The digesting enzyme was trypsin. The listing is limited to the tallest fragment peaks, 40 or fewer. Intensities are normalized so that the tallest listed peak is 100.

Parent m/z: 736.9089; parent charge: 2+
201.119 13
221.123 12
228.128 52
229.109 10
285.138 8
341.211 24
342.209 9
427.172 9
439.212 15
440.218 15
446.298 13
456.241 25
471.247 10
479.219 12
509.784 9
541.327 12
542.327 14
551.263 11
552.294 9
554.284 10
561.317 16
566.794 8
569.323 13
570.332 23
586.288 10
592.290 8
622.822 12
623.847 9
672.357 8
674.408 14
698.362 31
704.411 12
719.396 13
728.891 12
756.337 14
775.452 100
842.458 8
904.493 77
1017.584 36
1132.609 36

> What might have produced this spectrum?
LNLDLETIDSIVK (very high)

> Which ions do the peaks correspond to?
* 775.452 = y7+
* 904.493 = y8+
* 1017.584 = y9+
* 1132.609 = y10+
* 698.362 = b6+
* 456.241 = b4+
* 341.211 = b3+
* 561.317 = y5+
* 439.212 = b4-NH3+
* 674.408 = y6+
* 569.323 = b5+
* 446.298 = y4+
* 541.327 = a5+
* 552.294 = b5-NH3+

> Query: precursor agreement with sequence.
The theoretical m/z is 736.9140, which gives an error of -6.9 ppm.